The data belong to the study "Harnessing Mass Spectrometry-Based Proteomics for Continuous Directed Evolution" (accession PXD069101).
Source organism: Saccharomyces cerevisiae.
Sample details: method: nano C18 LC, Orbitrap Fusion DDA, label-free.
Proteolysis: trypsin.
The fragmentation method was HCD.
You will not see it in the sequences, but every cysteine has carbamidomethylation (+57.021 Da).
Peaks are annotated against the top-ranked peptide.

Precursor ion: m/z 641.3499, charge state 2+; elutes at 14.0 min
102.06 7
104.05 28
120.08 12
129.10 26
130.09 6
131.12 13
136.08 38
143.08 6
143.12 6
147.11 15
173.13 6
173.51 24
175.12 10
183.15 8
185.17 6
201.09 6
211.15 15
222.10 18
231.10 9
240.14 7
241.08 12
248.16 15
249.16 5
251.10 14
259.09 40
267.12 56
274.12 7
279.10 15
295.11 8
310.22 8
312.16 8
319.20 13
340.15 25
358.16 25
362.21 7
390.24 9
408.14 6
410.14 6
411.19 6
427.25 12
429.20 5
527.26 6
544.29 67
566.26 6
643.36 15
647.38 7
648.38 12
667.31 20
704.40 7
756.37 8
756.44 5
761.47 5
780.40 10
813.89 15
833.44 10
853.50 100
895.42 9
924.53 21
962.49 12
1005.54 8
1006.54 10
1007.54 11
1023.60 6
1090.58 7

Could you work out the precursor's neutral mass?
1280.685 Da, calculated as (m/z − 1.00728) × 2.

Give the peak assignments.
y1 +R 175.12, y5 544.29, y6 +V 643.36, y7 +L 756.44, y8 +P 853.50, y8(2+) 427.25, y9 +A 924.53, y10 +V 1023.60, b2 +EE 259.09, b3 +V 358.16, b4 +A 429.20, y5-NH3 527.26, b2-H2O 241.08, b3-H2O 340.15, b4-H2O 411.19, a1 102.06, a2 231.10, internal PLV 310.22

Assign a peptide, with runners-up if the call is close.
- EEVAPLVPSANR | secure

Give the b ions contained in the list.
b2, b3 and b4.

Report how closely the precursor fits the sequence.
Theory gives m/z 641.3435; the error is then +10.0 ppm.